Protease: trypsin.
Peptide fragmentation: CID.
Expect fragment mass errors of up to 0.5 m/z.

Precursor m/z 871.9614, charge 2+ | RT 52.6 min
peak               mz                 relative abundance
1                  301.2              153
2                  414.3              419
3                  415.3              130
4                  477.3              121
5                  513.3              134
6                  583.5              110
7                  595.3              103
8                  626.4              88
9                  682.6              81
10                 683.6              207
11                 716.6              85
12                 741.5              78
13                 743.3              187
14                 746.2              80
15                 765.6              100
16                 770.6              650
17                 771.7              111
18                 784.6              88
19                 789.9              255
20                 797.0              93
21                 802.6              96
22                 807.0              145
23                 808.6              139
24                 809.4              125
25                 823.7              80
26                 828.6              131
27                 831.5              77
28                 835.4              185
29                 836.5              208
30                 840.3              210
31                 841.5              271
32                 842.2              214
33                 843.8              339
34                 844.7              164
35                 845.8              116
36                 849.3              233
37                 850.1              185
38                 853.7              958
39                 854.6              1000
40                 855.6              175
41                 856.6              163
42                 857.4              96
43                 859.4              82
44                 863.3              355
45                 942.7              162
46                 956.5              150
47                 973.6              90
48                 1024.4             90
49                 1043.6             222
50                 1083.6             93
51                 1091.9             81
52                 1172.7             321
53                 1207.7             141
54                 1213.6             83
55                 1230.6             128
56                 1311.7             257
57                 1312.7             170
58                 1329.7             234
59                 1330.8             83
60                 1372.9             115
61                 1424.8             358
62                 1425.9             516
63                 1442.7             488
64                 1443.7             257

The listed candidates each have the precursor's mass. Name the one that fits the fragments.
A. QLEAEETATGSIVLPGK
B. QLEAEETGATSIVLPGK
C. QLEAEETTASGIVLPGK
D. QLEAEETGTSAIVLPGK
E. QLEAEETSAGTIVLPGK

Result: C, QLEAEETTASGIVLPGK. Matches (b and y ions) = 13 for A, 11 for B, 15 for C, 12 for D and 13 for E.

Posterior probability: 99%
Fragment assignments:
y3: 301.2
y4: 414.3
y4 13C: 415.3
y6: 626.4
y7: 683.6
y8: 770.6
y8 13C: 771.7
y9-18: 823.7
y9: 841.5
parent-18^2: 863.3
y10: 942.7
b9-17: 956.5
b9: 973.6
y11: 1043.6
y12: 1172.7
b12-17: 1213.6
b12: 1230.6
b13-18: 1311.7
b13-18 13C: 1312.7
b13: 1329.7
b13 13C: 1330.8
y14: 1372.9
b14-18: 1424.8
b14: 1442.7
b14 13C: 1443.7